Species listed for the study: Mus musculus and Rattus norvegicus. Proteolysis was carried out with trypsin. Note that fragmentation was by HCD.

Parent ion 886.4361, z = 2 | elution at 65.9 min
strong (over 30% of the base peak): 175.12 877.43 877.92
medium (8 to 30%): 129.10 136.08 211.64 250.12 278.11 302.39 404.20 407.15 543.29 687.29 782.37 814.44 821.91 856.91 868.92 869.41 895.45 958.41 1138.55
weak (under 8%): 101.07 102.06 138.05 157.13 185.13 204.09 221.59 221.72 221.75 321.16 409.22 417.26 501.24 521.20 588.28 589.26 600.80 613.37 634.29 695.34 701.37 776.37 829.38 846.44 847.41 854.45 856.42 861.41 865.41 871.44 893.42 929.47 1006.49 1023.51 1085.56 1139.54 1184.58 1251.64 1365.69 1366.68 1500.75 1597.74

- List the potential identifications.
    EGQKEDRDILSYYR	99%

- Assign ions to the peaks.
  175.12 -> y1; 501.24 -> y3; 588.28 -> y4; 701.37 -> y5; 814.44 -> y6; 929.47 -> y7; 1085.56 -> y8; 543.29 -> y8^2; 600.80 -> y9^2; 821.91 -> y13^2; 687.29 -> b6; 958.41 -> b8; 1184.58 -> b10; 1597.74 -> b13; 321.16 -> y2-NH3; 102.06 -> a1; 877.43 -> p-H2O^2; 877.92 -> p-NH3^2; 101.07 -> imm Q; 136.08 -> imm Y

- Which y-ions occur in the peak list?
  y1, y3, y4, y5, y6, y7, y8, y9 and y13.